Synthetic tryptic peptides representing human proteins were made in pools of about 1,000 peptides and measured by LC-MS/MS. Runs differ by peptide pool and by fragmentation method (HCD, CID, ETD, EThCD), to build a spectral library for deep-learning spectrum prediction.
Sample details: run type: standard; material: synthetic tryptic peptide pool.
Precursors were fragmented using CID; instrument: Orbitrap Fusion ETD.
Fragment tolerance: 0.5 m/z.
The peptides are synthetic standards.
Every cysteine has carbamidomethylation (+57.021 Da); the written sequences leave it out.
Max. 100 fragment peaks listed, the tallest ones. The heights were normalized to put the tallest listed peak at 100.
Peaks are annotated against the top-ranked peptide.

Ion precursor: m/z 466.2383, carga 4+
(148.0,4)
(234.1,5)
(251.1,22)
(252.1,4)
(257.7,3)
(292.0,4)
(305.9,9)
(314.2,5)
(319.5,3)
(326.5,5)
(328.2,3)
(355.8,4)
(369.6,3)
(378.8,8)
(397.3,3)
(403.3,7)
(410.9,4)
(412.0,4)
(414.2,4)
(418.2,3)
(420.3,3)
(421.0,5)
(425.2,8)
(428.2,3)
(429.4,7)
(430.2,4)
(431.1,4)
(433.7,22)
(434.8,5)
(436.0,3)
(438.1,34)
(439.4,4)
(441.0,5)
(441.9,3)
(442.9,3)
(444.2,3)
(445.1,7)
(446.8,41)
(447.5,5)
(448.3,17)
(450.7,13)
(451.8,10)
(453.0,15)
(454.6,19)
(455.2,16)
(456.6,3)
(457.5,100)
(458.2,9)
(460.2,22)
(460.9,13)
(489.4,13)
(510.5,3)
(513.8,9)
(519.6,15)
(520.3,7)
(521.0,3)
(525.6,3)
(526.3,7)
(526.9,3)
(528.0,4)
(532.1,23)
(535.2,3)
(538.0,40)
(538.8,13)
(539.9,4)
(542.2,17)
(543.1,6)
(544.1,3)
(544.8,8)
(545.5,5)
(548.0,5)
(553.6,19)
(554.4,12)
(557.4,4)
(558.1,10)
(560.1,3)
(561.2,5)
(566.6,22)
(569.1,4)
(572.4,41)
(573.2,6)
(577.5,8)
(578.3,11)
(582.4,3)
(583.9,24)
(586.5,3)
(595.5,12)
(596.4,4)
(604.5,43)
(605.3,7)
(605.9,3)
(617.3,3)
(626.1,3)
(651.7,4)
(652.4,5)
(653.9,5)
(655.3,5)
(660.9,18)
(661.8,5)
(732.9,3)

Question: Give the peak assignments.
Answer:
y1: 148.0
b2: 251.1
b3: 414.2
y8^2: 489.4
y13^3: 538.0
b4: 542.2
b4 M+1: 543.1
b13^3 or y9^2: 553.6
b14^3: 572.4
y14^3: 583.9
y10^2: 604.5
b5: 655.3
y11^2: 660.9

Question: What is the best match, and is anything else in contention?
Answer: LHYQLTEHQRIHTGE
Posterior probability: 99%

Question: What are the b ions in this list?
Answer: b2, b3, b4, b5 and b14.

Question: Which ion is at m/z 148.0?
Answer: m/z 148.0 is identified as y1, representing the last residue (E), charge 1+.